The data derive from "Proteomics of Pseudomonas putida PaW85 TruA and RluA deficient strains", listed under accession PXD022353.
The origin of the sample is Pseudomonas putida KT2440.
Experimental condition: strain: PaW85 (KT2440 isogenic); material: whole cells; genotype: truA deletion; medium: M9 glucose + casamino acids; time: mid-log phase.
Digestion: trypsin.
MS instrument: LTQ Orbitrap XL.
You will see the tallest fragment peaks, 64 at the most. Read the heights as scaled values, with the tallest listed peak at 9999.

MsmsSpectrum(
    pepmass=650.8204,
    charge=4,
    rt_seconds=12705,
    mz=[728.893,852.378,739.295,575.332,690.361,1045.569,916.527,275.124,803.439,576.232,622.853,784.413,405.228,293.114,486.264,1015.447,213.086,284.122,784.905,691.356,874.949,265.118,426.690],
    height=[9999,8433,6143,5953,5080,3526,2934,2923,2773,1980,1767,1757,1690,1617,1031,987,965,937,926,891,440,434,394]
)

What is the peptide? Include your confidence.
HHWDYLYEPDAKELLDGLMVR
Probability correct: 0.99

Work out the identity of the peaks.
int. PD	213.086
int. YE-CO	265.118
b2	275.124
int. PDA	284.122
int. YE	293.114
y3	405.228
b6 2+	426.690
y13 3+	486.264
y5	575.332
b4	576.232
y11 2+	622.853
y6	690.361
y13 2+	728.893
b5	739.295
y14-H2O 2+	784.413
y14-NH3 2+	784.905
y7	803.439
b6	852.378
y15 2+	874.949
y8	916.527
b7	1015.447
y9	1045.569

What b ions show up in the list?
b2, b4, b5, b6 and b7.